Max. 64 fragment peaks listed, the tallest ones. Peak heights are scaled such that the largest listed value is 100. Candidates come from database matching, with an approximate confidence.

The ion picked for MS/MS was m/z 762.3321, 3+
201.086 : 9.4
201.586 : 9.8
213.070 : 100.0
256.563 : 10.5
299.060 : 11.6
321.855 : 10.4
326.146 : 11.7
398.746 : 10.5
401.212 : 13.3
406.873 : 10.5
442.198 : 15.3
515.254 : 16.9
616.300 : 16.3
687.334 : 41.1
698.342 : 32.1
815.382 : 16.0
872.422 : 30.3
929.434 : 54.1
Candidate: AGGGGAAAAGGADGGGDDAGGGAATNPER
Confidence: high, 90%
Mods: none
Chemical formula: C87H137N33O40
Explained intensity: 48%
Backbone bonds with an ion: 8 of 28
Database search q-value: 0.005
Protein: Uncharacterized protein (CHLRE_10g425700v5, A0A2K3D9G6)
Protein's organism: Chlamydomonas reinhardtii
Observed mass: 2283.974 Da
Order taken from the database: A1-A7, A8-A19, G22-A23, P27-R29
Labelled peaks:
y(3): 401.212
b(7): 442.198
y(4): 515.254
y(5): 616.300
y(6): 687.334
y(8): 815.382
y(9): 872.422
y(10): 929.434

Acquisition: The biological source of the sample is Chlamydomonas reinhardtii. The study maps in vivo protease substrates of the two metacaspases (type I and type II) of the green alga Chlamydomonas reinhardtii under standard conditions and salt stress. Wild type and each metacaspase mutant were differentially labelled at protein N-termini, mixed 1:1, and N-terminal peptides enriched, giving four mixed samples (two mutants by two conditions). Digestion enzyme: trypsin. Tandem mass spectra were obtained on Q Exactive HF.